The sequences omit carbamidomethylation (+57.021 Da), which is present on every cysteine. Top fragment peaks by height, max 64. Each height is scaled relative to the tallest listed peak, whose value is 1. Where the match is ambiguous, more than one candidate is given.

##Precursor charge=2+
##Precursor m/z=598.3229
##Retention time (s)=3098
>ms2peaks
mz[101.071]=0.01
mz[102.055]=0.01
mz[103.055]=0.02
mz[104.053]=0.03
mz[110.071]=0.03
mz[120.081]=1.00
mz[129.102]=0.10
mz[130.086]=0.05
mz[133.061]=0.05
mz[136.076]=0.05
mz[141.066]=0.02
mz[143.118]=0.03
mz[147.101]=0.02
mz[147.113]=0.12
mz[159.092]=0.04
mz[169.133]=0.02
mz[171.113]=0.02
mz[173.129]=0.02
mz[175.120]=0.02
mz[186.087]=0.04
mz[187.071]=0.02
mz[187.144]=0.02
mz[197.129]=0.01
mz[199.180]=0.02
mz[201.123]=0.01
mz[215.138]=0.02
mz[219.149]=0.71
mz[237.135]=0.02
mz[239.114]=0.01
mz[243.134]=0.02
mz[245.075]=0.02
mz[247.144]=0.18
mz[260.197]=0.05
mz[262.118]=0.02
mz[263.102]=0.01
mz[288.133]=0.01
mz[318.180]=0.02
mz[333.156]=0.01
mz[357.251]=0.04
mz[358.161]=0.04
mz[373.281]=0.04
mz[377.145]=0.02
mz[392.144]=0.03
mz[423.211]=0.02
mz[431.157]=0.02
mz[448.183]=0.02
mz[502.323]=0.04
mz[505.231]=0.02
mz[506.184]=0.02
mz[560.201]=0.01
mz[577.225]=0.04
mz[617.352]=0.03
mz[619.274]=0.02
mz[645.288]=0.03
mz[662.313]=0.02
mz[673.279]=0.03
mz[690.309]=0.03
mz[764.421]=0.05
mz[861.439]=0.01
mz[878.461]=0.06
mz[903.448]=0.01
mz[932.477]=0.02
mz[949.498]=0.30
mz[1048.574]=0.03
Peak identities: 147.113 y1 | 260.197 y2 | 373.281 y3 | 502.323 y4 | 617.352 y5 | 764.421 y6 | 878.461 y7 | 949.498 y8 | 1048.574 y9 | 247.144 b2 | 318.180 b3 | 129.102 y1-H2O | 130.086 y1-NH3 | 861.439 y7-NH3 | 932.477 y8-NH3 | 219.149 a2 | 143.118 int VA-CO | 171.113 int VA | 186.087 int AN | 215.138 int EL-CO | 243.134 int EL | 245.075 int DE | 262.118 int NF | 263.102 int FD | 333.156 int ANF | 358.161 int DEL | 377.145 int NFD | 392.144 int FDE | 448.183 int ANFD | 505.231 int FDEL | 102.055 E immonium | 120.081 F immonium
Best match: FVANFDELLK 99%
Formula: C57H86N12O16
Calculated monoisotopic mass: 1194.6285 Da
Measured neutral mass: 1194.631 Da
Residues whose order the peaks leave open: none

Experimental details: Digested with trypsin. Run on Q Exactive HF, fragmented with HCD.